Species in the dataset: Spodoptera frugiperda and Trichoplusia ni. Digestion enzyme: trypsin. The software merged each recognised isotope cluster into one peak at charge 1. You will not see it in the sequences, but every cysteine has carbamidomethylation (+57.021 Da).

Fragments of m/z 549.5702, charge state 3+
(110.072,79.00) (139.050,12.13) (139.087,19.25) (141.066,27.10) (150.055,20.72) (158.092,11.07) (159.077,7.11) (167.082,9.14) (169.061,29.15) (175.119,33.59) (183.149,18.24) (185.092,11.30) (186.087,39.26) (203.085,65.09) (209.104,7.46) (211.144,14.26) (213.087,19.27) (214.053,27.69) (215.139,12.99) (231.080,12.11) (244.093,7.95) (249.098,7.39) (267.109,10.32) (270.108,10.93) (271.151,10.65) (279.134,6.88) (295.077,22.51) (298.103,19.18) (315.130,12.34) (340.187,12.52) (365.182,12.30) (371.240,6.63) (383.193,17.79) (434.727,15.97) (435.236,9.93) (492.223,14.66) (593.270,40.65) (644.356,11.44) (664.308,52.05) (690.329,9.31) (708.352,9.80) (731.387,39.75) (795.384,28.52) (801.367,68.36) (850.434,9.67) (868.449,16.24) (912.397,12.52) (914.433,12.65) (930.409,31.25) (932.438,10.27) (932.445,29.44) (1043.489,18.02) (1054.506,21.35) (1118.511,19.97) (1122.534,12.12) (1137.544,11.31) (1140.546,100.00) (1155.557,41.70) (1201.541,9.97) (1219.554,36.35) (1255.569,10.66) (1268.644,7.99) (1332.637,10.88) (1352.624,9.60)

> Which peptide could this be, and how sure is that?
M(+15.99)M(+15.99)PDPLEHATGMER [99%]

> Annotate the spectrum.
175.119 y1; 492.223 y4; 593.270 y5; 664.308 y6; 801.367 y7; 930.409 y8; 1043.489 y9; 1140.546 y10; 1255.569 y11; 1352.624 y12; 295.077 b2; 158.092 y1-NH3; 912.397 y8-H2O; 1122.534 y10-H2O; 231.080 b2-CH4SO; 340.187 int(PLE); 110.072 imm(H)

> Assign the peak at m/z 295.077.
mz=295.077; ion=b2; description=the first 2 residues (MM), charge 1+